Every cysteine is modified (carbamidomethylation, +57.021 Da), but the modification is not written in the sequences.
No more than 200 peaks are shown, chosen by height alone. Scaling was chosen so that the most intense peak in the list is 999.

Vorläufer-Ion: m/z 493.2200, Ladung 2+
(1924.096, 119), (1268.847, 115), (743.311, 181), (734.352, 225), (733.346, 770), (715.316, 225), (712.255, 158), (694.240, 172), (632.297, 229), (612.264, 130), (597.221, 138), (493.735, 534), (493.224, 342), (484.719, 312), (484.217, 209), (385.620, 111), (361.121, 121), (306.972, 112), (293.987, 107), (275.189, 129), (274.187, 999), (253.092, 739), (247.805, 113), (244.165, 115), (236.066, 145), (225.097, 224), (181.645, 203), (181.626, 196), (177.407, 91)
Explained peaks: 274.187 is y2, 632.297 is y5, 733.346 is y6, 253.092 is b2, 597.221 is b5, 712.255 is b6, 694.240 is b6-H2O, 225.097 is a2, 484.217 is precursor-H2O²⁺, 275.189 is y2 isotope, 734.352 is y6 isotope
Assignment: DHTENDVR, 0.98
Mods: none; Formula: C38H60N14O17; Precursor error: -0.6 ppm; Intensity explained: 55%; Protein match: Protein disulfide-isomerase (PDI1, P17967); Protein positions: 436-443; Taxon: Saccharomyces cerevisiae; Observed mass: 984.425 Da; Termini: one end was not made by the enzyme

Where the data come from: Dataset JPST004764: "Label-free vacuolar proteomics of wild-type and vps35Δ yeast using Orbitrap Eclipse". The sample was obtained from Saccharomyces cerevisiae. Sample conditions: strain: BY4741; material: isolated vacuoles; genotype: vps35 deletion; time: stationary phase. The digestion used trypsin. Run on Orbitrap Eclipse, fragmented with HCD.